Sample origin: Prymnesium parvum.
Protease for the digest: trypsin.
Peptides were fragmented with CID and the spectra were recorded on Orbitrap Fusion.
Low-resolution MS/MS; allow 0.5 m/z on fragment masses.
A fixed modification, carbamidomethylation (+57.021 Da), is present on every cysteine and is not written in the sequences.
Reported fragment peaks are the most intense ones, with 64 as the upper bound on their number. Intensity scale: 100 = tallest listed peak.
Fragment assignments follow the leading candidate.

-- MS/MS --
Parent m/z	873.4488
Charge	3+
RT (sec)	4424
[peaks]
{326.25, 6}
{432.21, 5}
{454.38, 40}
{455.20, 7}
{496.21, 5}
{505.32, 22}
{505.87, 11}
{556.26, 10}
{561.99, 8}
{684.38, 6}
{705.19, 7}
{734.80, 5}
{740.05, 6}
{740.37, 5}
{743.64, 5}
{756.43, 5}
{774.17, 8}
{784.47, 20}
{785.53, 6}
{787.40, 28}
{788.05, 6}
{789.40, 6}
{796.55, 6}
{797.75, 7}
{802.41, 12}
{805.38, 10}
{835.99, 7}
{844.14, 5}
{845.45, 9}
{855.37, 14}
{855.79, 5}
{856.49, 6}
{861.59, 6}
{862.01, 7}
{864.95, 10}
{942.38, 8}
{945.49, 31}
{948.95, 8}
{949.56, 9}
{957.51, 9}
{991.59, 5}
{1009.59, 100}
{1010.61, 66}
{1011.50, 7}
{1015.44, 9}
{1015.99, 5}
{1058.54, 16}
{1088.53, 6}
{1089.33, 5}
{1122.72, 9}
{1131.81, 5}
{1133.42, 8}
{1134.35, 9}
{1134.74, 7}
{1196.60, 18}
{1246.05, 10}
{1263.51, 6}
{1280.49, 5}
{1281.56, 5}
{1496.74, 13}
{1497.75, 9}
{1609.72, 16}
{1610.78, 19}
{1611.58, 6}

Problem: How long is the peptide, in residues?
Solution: It has 23 residues.

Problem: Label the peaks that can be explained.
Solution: 454.38 y(4), 455.20 y(4) M+1, 505.32 y(9)^2, 561.99 y(10)^2, 684.38 b(12)^2, 743.64 y(13)^2, 784.47 y(7), 785.53 y(7) M+1, 787.40 b(21)^3, 796.55 b(14)-18^2, 805.38 b(14)^2, 835.99 y(15)^2, 957.51 y(17)^2, 991.59 y(9)-18, 1009.59 y(9), 1010.61 y(9) M+1, 1015.44 y(18)^2, 1088.53 y(19)^2, 1122.72 y(10), 1131.81 b(20)^2, 1133.42 b(10), 1246.05 y(22)^2, 1280.49 b(11), 1496.74 b(13), 1497.75 b(13) M+1, 1609.72 b(14), 1610.78 b(14) M+1

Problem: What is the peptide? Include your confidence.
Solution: KVTNFDQDGQFSELPQTTKPPLK
Reliability: 0.99

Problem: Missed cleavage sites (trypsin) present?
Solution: The enzyme failed to cut after K1, giving a count of 1.

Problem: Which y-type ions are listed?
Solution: y4, y7, y9, y10, y13, y15, y17, y18, y19 and y22.

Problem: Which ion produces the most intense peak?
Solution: The peak at m/z 1009.59 is the ion y(9), which here means the last 9 residues (PQTTKPPLK), charge 1+.

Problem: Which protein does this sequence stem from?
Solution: Uncharacterized protein (AB1Y20_000171, A0AB34K4P5), residues 30 to 52.